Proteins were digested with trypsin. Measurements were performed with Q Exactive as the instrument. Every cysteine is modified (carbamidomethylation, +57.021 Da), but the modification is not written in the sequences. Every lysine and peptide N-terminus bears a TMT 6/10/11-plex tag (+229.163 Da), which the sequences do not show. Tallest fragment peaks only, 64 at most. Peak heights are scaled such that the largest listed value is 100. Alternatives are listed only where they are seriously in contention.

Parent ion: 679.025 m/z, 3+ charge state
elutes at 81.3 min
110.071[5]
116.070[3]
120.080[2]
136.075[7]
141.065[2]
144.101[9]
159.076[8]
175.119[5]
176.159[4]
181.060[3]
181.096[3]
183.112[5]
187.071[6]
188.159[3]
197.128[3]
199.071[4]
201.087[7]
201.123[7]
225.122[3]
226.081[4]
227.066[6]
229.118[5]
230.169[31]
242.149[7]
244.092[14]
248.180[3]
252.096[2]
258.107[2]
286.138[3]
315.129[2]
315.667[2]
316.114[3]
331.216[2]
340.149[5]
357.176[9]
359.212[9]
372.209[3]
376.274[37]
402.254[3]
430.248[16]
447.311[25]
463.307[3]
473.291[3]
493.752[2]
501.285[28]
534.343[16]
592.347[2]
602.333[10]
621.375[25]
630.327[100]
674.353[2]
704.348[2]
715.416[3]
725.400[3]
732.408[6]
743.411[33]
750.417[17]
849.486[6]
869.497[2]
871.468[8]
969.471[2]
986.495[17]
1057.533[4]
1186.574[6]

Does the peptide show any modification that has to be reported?
None to report.

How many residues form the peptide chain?
Peptide length = 15 residues.

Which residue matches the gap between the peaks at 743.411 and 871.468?
Gap of 128.057 observed, consistent with residue mass 128.059 for glutamine (Q).

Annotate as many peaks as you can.
- y1 +K, 376.274
- y2 +A, 447.311
- y3 +S, 534.343
- y4 +S, 621.375
- y5 +E, 750.417
- y6 +V, 849.486
- b1 +E, 359.212
- b2 +A, 430.248
- b3 +A, 501.285
- b4 +E, 630.327
- b5 +L, 743.411
- b6 +Q, 871.468
- b7 +D, 986.495
- b8 +A, 1057.533
- b9 +E, 1186.574
- y5-18, 732.408
- b5-18, 725.400
- b7-17, 969.471
- a1, 331.216
- a2, 402.254
- a3, 473.291
- a4, 602.333
- a5, 715.416
- int SA-18, 141.065
- int SA, 159.076
- int DA, 187.071
- int AE, 201.087
- int EV-28, 201.123
- int EV, 229.118
- int LQ, 242.149
- int QD, 244.092
- int QDA, 315.129
- int DAE, 316.114
- int LQD, 357.176
- tag ion, 230.169

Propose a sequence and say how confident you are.
EAAELQDAEVESSAK
Reliability: 99%

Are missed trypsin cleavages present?
No missed sites.

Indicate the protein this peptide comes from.
Opioid growth factor receptor (OGFR, Q9NZT2), residues 659 to 673.

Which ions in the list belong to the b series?
b1, b2, b3, b4, b5, b6, b7, b8 and b9.